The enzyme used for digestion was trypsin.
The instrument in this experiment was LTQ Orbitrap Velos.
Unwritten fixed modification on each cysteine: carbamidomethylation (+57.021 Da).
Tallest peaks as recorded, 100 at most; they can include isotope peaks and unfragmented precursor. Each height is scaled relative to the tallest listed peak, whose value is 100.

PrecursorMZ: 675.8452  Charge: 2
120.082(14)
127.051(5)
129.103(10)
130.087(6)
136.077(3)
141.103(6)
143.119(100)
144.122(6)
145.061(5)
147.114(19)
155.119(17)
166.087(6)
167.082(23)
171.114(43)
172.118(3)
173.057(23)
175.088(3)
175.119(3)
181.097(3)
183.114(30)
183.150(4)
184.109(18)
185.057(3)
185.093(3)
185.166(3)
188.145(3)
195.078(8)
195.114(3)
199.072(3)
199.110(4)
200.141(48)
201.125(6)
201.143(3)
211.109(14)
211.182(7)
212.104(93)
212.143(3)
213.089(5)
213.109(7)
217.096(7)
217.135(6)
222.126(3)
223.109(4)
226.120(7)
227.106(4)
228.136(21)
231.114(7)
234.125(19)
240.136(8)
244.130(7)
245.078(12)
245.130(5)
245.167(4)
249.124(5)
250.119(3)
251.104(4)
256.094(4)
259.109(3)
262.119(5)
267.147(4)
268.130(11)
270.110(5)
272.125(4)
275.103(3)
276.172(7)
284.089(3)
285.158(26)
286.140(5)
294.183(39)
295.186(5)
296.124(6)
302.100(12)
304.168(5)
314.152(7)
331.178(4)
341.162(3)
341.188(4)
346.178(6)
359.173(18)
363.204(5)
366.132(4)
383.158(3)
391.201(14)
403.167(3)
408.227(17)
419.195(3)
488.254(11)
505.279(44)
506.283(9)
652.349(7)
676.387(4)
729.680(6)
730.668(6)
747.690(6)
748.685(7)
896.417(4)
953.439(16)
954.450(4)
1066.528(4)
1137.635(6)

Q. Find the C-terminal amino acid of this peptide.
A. Lysine, written K.

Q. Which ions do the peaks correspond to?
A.
120.082	immonium F
129.103	y1-H2O
130.087	y1-NH3
143.119	a2
144.122	a2 isotope
147.114	y1
171.114	b2
172.118	b2 isotope
267.147	b3-H2O
268.130	b3-NH3
276.172	y2-H2O
284.089	internal-GDE-H2O
285.158	b3
286.140	internal-LGD
294.183	y2
295.186	y2 isotope
302.100	internal-GDE
359.173	internal-FPN
391.201	y6++
408.227	y3
488.254	y4-NH3
505.279	y4
506.283	y4 isotope
652.349	y5
896.417	y7
953.439	y8
954.450	y8 isotope
1066.528	y9

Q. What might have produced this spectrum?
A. GINLGDEFPNFK
Confidence in the match: 0.99

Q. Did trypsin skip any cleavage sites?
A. No.